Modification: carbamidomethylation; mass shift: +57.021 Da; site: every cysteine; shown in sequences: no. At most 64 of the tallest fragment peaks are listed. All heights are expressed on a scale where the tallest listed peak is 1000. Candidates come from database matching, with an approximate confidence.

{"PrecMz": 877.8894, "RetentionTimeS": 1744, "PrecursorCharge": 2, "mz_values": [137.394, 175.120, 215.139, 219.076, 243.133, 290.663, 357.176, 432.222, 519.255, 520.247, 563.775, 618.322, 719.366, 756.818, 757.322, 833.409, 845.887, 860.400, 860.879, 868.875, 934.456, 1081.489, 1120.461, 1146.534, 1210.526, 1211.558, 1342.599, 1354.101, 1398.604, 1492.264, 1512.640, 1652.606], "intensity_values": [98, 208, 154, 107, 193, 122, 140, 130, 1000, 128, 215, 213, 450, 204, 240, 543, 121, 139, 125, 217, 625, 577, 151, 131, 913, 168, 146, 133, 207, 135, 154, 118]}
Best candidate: IENGMEM[+15.9949]TNTVSQER [99%]
Mods: oxidation on M7
Elemental formula: C68H115N21O29S2
Explained intensity: 78%
Order not fixed by the main ion series: I1-E2, G4-M5, Q13-E14
Peak identities: 175.120 = y1; 215.139 = a2; 243.133 = b2; 357.176 = b3; 432.222 = y3; 519.255 = y4; 618.322 = y5; 719.366 = y6; 756.818 = y13²⁺; 757.322 = b7-CH4SO; 833.409 = y7; 845.887 = precursor-CH4SO²⁺; 868.875 = precursor-H2O²⁺; 934.456 = y8; 1081.489 = y9; 1146.534 = y10-CH4SO; 1210.526 = y10; 1398.604 = y12; 1512.640 = y13

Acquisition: Species of origin: Homo sapiens. Sample conditions: strain: U2OS; treatment: hydroxyurea; time: 2 h; extract: His10-SUMO-2 conjugate purification (denaturing). The protein sample was treated with trypsin for digestion. Fragmentation technique: HCD.